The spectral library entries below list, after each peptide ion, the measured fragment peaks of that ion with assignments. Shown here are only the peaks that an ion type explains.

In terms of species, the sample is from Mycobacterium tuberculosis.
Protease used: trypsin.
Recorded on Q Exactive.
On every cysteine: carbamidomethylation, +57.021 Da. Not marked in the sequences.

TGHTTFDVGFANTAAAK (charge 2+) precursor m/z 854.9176
- 110.072;1000 = immonium H
- 129.101;250 = y(1)-18
- 130.086;309 = y(1)-17
- 147.113;341 = y(1)
- 218.151;347 = y(2)
- 239.115;323 = int HT
- 289.186;320 = y(3)
- 296.134;964 = b(3)
- 360.220;217 = y(4)
- 379.176;240 = b(4)-18
- 397.184;317 = b(4)
- 498.223;226 = b(5)
- 760.320;289 = b(7)
- 850.441;367 = y(9)
- 859.377;313 = b(8)
- 1064.533;385 = y(11)
Match confidence: 99%

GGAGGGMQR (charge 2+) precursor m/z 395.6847
- 175.118;273 = y(1)
- 186.087;171 = b(3)
- 491.231;157 = y(4)
- 548.265;448 = y(5)
- 605.283;1000 = y(6)
Match confidence: 99%

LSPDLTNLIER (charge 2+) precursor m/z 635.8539
- 173.127;405 = a(2)
- 175.120;375 = y(1)
- 644.376;557 = y(5)
- 745.417;1000 = y(6)
- 858.512;839 = y(7)
- 973.532;615 = y(8)
Match confidence: 99%

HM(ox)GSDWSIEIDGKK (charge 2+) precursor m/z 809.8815
- 147.113;369 = y(1)
- 221.102;1000 = b(2)-64
- 275.206;253 = y(2)
- 285.101;795 = b(2)
- 332.232;704 = y(3)
- 447.259;475 = y(4)
- 480.188;290 = b(5)-64
- 544.182;245 = b(5)
- 689.383;330 = y(6)
- 995.420;292 = b(9)-64
- 1075.583;526 = y(9)
Match confidence: 99%